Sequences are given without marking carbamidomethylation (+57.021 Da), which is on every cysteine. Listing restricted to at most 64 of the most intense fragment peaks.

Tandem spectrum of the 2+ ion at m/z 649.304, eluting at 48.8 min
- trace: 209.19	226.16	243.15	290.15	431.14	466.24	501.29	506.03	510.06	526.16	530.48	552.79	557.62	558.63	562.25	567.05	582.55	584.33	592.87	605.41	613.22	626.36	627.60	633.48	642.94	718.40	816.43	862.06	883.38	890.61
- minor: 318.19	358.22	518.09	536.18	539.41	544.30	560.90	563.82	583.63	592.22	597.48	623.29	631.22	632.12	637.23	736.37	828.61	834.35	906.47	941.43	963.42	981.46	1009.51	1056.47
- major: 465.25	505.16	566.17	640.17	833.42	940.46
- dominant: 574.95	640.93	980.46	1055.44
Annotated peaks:
574.95	b(10)++
1055.44	y(9)
980.46	b(8)
940.46	y(8)
833.42	b(7)
465.25	y(4)
640.17	prec-H2O++
318.19	y(3)
544.30	b(5)-H2O
1056.47	y(9) isotope
981.46	b(8) isotope
539.41	b(9)++
592.22	y(10)++
941.43	y(8) isotope
736.37	y(6)
358.22	b(3)
834.35	b(7) isotope
963.42	b(8)-NH3
243.15	b(2)
816.43	b(7)-NH3
883.38	y(7)
226.16	b(2)-NH3
466.24	y(4) isotope
Likeliest peptide: NKDGFRDFPAM (high)
Theoretical neutral mass: 1296.5921 Da; Intensity explained: 53%; Backbone bonds with an ion: 9 of 10; From protein: Lysosomal alpha-glucosidase (GAA, P10253); Position in protein: 417-427; Measured neutral mass: 1296.593 Da; Cleavage: one end was not made by the enzyme; Order taken from the database: R6-D7

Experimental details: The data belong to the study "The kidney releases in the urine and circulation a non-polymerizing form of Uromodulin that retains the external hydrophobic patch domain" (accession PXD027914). The material is from Homo sapiens. Conditions of this sample: method: Orbitrap Fusion Lumos, chymotrypsin digest, CID. Proteolysis: chymotrypsin. Ion dissociation was performed by CID. Low-resolution MS/MS; allow 0.5 m/z on fragment masses.